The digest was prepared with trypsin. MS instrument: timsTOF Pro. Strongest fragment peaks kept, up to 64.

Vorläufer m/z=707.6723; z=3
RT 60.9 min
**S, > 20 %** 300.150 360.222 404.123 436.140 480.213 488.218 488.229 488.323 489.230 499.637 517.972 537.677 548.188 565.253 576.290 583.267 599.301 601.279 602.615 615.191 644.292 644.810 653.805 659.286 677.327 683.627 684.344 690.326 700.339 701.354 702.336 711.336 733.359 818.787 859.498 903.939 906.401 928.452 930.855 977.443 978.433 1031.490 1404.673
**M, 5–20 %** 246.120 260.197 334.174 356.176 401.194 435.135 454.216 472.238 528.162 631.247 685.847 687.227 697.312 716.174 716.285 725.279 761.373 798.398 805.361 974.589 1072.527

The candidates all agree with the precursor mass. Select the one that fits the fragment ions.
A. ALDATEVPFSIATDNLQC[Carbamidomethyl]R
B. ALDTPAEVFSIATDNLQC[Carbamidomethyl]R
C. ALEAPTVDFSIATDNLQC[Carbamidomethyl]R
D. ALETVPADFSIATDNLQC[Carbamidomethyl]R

Pick A, ALDATEVPFSIATDNLQC[Carbamidomethyl]R. Count of matched b and y ions: 12 for A, 8 for B, 7 for C and 7 for D.

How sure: secure
Annotation: [(300.150, "b3"), (472.238, "b5"), (480.213, "y8-H2O++"), (489.230, "y8++"), (576.290, "y4"), (583.267, "b6-H2O"), (601.279, "b6"), (653.805, "y11-H2O++"), (690.326, "y5"), (700.339, "b7"), (702.336, "y12-H2O++"), (711.336, "y12++"), (805.361, "y6"), (906.401, "y7"), (977.443, "y8"), (1031.490, "b10"), (1072.527, "y9-H2O"), (1404.673, "y12-NH3")]